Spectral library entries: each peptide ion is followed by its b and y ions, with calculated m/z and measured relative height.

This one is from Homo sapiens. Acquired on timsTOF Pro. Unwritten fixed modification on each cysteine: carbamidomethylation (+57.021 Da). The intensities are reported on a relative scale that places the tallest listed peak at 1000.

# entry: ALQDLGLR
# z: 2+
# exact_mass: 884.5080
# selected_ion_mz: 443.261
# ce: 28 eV
- 345.2245, 416 "y3"
- 458.3085, 497 "y4"
- 573.3355, 1000 "y5"
- 701.3940, 534 "y6"
- 711.4036, 325 "b7"
- 814.4781, 191 "y7"

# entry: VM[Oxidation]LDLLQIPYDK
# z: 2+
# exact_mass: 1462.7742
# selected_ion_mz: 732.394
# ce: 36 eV
- 247.1111, 803 "b2"
- 522.2559, 712 "y4"
- 635.3399, 508 "y5"
- 763.3985, 621 "y6"
- 829.4488, 341 "b7"
- 876.4825, 1000 "y7"
- 1217.6776, 970 "y10"

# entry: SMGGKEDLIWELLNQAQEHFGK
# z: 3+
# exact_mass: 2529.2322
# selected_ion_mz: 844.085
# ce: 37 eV
- 408.7036, 605 "y7²⁺"
- 461.2177, 486 "b5"
- 466.2313, 782 "b9²⁺"
- 488.2616, 387 "y4"
- 586.2964, 570 "y10²⁺"
- 590.2603, 895 "b6"
- 617.3042, 1000 "y5"
- 623.7922, 620 "b11²⁺"
- 642.8384, 563 "y11²⁺"
- 680.3343, 676 "b12²⁺"
- 745.3628, 627 "y6"
- 800.3994, 556 "y13²⁺"
- 816.3999, 739 "y7"
- 818.3713, 549 "b8"
- 931.4553, 605 "b9"
- 944.4584, 169 "y8"
- 957.4749, 732 "b17²⁺"
- 1058.5013, 465 "y9"
- 1099.5657, 542 "y18²⁺"
- 1117.5347, 296 "b10"
- 1164.0599, 634 "b20²⁺"
- 1171.5854, 479 "y10"
- 1246.5773, 211 "b11"
- 1359.6613, 479 "b12"
- 1586.7883, 401 "b14"

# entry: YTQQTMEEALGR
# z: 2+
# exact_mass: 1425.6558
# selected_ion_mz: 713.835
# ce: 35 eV
- 232.1404, 322 "y2"
- 345.2245, 480 "y3"
- 393.1768, 369 "b3"
- 416.2616, 365 "y4"
- 521.2354, 563 "b4"
- 545.3042, 393 "y5"
- 622.2831, 258 "b5"
- 674.3468, 758 "y6"
- 805.3873, 897 "y7"
- 882.3662, 143 "b7"
- 906.4349, 1000 "y8"
- 1034.4935, 802 "y9"
- 1162.5521, 325 "y10"
- 1263.5997, 48 "y11"

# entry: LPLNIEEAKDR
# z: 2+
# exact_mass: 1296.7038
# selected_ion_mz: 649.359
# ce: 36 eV
- 438.2711, 287 "b4"
- 747.3632, 746 "y6"
- 860.4472, 1000 "y7"
- 974.4902, 467 "y8"
- 1087.5742, 426 "y9"
- 1123.5994, 336 "b10"
- 1184.6270, 623 "y10"

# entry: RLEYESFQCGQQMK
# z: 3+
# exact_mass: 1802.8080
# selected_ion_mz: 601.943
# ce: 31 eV
- 399.2350, 703 "b3"
- 406.2119, 485 "y3"
- 440.1942, 1000 "y7²⁺"
- 562.2984, 473 "b4"
- 591.2919, 485 "y5"
- 691.3409, 873 "b5"
- 751.3226, 467 "y6"
- 778.3730, 849 "b6"
- 879.3812, 461 "y7"
- 925.4414, 509 "b7"
- 1053.5000, 576 "b8"
- 1213.5306, 679 "b9"
- 1398.6107, 382 "b11"

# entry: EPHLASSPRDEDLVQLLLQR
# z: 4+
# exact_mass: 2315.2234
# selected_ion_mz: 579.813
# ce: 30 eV
- 416.2616, 776 "y3"
- 529.3456, 313 "y4"
- 642.4297, 575 "y5"
- 667.8022, 754 "b12²⁺"
- 722.3468, 545 "b7"
- 724.3442, 1000 "b13²⁺"
- 770.4883, 455 "y6"
- 773.8784, 896 "b14²⁺"

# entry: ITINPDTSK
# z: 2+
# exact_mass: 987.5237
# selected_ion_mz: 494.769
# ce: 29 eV
- 234.1448, 343 "y2"
- 335.1925, 383 "y3"
- 450.2195, 387 "y4"
- 547.2722, 1000 "y5"
- 661.3151, 967 "y6"
- 774.3992, 483 "y7"
- 875.4469, 480 "y8"